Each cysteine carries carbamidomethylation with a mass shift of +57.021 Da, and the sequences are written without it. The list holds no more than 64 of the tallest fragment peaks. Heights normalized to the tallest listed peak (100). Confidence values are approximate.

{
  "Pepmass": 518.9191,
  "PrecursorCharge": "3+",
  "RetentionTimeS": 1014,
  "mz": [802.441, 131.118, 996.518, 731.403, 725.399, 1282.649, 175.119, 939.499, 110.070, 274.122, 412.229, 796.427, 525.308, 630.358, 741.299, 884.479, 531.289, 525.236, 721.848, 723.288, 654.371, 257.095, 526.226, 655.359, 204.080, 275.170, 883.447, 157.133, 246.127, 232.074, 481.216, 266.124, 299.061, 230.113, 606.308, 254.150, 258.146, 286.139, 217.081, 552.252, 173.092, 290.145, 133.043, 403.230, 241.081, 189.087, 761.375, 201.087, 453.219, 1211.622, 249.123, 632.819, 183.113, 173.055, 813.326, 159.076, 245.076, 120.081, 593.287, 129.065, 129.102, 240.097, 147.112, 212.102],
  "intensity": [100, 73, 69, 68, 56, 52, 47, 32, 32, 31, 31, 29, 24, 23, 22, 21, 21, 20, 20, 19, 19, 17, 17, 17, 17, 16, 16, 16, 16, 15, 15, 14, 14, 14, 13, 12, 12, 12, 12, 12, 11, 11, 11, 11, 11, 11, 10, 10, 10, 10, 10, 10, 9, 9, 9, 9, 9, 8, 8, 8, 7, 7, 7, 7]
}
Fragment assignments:
- y1 +K, 147.11
- y2 +Q, 275.17
- y3 +H, 412.23
- y4 +L, 525.31
- y6 +AE, 725.40
- y7 +A, 796.43
- y8 +S, 883.45
- y1-H2O, 129.10
- y2-NH3, 258.15
- b2-H2O, 240.10
- b2-NH3, 241.08
- b5-H2O, 525.24
- b7-H2O, 741.30
- b8-NH3, 813.33
- a2, 230.11
- int(LGD), 286.14
- H immonium, 110.07
Candidate peptides:
* QELGDESAAELHQK [99%]
PTMs: none; Molecular formula: C64H103N19O26; Theoretical neutral mass: 1553.7322 Da; Matched intensity: 25%; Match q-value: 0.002

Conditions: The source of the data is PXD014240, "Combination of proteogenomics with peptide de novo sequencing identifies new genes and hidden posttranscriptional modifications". Sample organism: Sordaria macrospora. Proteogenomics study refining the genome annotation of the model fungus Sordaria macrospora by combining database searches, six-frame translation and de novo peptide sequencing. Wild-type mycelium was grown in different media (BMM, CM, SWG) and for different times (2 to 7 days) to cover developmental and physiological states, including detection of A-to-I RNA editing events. Mycelium ground in liquid nitrogen, buffer extraction, ethanol precipitation, trypsin or GluC digestion; fractionated peptides on Ultimate 3000 nanoLC with Q Exactive HF, or unfractionated on Orbitrap Fusion Lumos for label-free quantification and PRM; PEAKS searches. Sample conditions: strain: R19027 (wild type); genotype: wild type; genome: PRJNA391581; material: mycelium; time: 7 days; medium: BMM liquid medium; method: trypsin digestion, pH 8. The digesting enzyme was trypsin.